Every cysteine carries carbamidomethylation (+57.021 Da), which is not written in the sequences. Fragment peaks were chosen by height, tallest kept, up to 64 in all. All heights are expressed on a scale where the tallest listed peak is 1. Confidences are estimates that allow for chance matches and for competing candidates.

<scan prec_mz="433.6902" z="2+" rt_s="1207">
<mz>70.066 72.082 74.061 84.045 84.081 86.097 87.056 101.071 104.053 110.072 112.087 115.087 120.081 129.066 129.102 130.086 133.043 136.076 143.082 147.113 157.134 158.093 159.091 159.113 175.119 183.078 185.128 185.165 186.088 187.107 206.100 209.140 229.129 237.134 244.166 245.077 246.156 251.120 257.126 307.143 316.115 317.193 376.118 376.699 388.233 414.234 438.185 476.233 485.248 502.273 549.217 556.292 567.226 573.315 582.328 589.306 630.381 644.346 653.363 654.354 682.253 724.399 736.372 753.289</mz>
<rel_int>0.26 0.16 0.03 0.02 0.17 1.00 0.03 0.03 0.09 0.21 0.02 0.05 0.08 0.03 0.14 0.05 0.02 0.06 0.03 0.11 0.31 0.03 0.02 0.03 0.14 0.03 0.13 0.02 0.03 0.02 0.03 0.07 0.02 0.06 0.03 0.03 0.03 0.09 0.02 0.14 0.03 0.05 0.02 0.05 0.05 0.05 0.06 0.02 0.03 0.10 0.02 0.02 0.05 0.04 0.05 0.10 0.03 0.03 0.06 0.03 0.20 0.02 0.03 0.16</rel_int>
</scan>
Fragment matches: 84.045 is immonium E-H2O, 84.081 is immonium K-NH3, 86.097 is immonium L/I, 104.053 is immonium M, 129.102 is y1-H2O, 130.086 is y1-NH3, 133.043 is immonium C(cam), 147.113 is y1, 157.134 is a2, 185.128 is b2, 245.077 is internal-DE, 307.143 is y2, 316.115 is internal-ADE, 376.118 is internal-DEM, 438.185 is y3, 549.217 is y4-H2O, 567.226 is y4, 682.253 is y5, 753.289 is y6
Sequence: LADEMCK
Assignment confidence: 99%
Other possibilities: n/a
Modified residues: only the fixed ones; Precursor error: -1.8 ppm; Backbone bonds with an ion: 6 of 6; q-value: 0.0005; Measured neutral mass: 865.366 Da; Stretches of unproven order: none

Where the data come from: Species: Methylocystis hydrogenophila. Conditions of this sample: strain: SC2; material: cells. The proteins had been digested by trypsin. Instrument | Q Exactive.